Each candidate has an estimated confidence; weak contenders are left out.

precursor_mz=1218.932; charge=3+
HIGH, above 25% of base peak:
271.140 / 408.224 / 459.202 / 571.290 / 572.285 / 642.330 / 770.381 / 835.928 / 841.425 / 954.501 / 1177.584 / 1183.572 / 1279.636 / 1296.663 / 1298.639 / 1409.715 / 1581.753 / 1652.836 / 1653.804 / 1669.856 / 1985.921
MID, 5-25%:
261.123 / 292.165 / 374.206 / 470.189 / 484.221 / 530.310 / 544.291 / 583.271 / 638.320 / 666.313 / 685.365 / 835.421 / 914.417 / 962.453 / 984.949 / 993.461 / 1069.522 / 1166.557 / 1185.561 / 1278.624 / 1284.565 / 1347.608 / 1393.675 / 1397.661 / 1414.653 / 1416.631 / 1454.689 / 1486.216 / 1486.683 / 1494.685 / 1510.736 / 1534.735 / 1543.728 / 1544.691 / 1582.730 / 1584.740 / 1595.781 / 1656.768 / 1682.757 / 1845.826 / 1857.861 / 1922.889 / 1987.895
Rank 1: AAQMGILAM(ox)M(ox)VHEQLSNQPYIINDLAGAAYKFN
ID confidence: near certain, 99%
Mods: oxidation on M9 and oxidation on M10 | Elemental formula: C161H252N42O49S3 | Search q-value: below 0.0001 | Protein's organism: Ectocarpus siliculosus | Neutral mass: 3653.774 Da | Order taken from the database: A1-Q3, M4-G5, A8-Q14, S16-N17, P19-Y20, G27-A28, K31-N33
Interpreted peaks:
mz,ion
261.123,internal-PY
271.140,b3
292.165,internal-YK
374.206,internal-PYI
408.224,y3
459.202,b5
544.291,a6
571.290,y4
572.285,b6
642.330,y5
685.365,b7
770.381,y7
835.421,y15++
835.928,y15++ M+1
841.425,y8
954.501,y9
984.949,b18-NH3++
993.461,b18++
1069.522,y10
1166.557,y11-NH3
1183.572,y11
1278.624,y12-H2O
1279.636,y12-NH3
1296.663,y12
1397.661,b13-H2O
1409.715,y13
1543.728,b14
1652.836,y15-NH3
1656.768,b15
1669.856,y15
1857.861,b17
1985.921,b18

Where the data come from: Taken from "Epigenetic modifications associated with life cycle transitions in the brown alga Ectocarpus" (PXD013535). Sample: Ectocarpus siliculosus. The sample: strain: Ec32; material: histones from isolated nuclei; extract: acid-extracted histones, SDS-PAGE gel band, protease digest. Proteolysis: trypsin. Tandem mass spectra were obtained on Q Exactive HF-X by means of HCD fragmentation.